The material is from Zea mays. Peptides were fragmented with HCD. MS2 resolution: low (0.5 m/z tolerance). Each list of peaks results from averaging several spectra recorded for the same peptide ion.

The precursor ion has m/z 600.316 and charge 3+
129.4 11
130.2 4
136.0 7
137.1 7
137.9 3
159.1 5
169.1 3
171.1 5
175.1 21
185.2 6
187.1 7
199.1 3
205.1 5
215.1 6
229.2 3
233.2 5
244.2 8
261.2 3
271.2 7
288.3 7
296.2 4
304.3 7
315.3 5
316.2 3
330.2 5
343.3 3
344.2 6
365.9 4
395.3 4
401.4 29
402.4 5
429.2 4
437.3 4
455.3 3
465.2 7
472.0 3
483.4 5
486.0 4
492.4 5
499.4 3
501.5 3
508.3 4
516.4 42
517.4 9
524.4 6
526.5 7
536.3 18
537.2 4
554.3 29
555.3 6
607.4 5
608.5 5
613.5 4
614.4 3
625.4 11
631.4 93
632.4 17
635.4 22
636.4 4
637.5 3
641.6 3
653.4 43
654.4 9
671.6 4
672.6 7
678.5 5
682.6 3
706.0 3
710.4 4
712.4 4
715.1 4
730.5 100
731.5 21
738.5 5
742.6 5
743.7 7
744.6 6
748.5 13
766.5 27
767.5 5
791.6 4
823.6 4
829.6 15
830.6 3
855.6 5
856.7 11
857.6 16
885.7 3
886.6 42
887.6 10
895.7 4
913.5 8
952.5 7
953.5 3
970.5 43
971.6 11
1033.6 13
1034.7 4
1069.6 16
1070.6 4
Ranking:
* EESHAVIFGVVDDLLR, probability 0.99
Modifications: none
Chemical formula: C80H127N21O26
Explained intensity: 69%
Cleavages seen: 11 of 15
Order not shown by the fragments: E1-A5
Ion assignments: 175.1 (y1); 271.2 (y2-NH3); 288.3 (y2); 401.4 (y3); 402.4 (y3 13C); 465.2 (b4-H2O); 499.4 (y4-NH3); 516.4 (y4); 536.3 (b5-H2O); 537.2 (b5-H2O 13C); 554.3 (b5); 555.3 (b5 13C); 625.4 (a6); 631.4 (y5); 632.4 (y5 13C); 635.4 (b6-H2O); 636.4 (b6-H2O 13C); 653.4 (b6); 654.4 (b6 13C); 712.4 (y6-H2O); 730.5 (y6); 731.5 (y6 13C); 748.5 (b7-H2O); 766.5 (b7); 767.5 (b7 13C); 829.6 (y7); 830.6 (y7 13C); 886.6 (y8); 887.6 (y8 13C); 913.5 (b8); 970.5 (b9); 971.6 (b9 13C); 1033.6 (y9); 1034.7 (y9 13C); 1069.6 (b10); 1070.6 (b10 13C)